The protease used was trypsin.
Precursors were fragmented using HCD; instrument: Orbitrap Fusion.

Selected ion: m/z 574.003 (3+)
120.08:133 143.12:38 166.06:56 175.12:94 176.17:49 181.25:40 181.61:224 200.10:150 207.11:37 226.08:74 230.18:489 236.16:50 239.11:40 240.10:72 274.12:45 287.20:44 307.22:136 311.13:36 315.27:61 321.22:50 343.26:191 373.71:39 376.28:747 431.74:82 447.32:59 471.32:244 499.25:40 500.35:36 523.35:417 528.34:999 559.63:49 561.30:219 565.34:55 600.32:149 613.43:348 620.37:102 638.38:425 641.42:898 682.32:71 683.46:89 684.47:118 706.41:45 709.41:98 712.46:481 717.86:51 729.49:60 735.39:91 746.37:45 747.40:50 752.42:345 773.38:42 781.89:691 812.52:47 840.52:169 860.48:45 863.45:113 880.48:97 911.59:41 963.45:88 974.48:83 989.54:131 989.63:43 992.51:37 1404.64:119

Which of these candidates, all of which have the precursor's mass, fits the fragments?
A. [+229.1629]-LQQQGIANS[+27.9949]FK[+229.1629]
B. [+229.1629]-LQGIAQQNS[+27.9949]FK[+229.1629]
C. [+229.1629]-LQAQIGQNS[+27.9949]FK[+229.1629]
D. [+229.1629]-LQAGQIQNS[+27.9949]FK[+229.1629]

B, peptide [+229.1629]-LQGIAQQNS[+27.9949]FK[+229.1629]. How many b and y ions does each candidate match? 6 for A, 11 for B, 8 for C and 8 for D.

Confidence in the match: 90%
What each peak is: 376.28 = y1, 523.35 = y2, 638.38 = y3, 752.42 = y4, 880.48 = y5, 343.26 = b1, 471.32 = b2, 528.34 = b3, 641.42 = b4, 712.46 = b5, 840.52 = b6, 620.37 = y3-H2O, 735.39 = y4-NH3, 863.45 = y5-NH3, 431.74 = y5-H2O++, 315.27 = a1, 500.35 = a3, 613.43 = a4, 684.47 = a5, 812.52 = a6, 200.10 = int. AQ, 120.08 = Imm-F